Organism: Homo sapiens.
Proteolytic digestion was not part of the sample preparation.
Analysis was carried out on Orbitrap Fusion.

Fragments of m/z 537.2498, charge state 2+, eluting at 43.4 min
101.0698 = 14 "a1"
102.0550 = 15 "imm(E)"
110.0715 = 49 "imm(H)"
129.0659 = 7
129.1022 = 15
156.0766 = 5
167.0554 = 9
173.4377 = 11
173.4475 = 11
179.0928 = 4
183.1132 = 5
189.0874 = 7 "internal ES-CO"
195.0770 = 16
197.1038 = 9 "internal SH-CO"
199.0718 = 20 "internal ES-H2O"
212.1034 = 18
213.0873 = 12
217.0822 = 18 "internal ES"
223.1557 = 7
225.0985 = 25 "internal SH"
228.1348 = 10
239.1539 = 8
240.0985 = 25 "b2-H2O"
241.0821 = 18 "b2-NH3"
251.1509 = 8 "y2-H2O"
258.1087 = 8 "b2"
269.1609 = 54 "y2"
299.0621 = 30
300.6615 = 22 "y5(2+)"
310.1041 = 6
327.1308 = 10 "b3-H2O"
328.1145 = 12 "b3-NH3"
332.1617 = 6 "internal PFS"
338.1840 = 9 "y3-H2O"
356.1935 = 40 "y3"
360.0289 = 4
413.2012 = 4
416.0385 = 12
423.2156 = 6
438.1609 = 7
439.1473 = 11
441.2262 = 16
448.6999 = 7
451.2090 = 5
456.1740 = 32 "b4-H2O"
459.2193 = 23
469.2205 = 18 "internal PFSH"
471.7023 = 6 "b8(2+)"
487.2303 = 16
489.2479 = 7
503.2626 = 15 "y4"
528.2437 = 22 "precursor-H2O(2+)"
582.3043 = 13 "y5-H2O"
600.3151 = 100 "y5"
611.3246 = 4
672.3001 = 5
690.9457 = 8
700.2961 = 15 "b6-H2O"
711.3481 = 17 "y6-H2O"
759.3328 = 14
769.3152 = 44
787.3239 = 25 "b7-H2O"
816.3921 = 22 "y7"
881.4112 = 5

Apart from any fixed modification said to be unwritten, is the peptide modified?
No.

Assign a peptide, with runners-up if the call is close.
QESEPFSHI
P(correct): 99%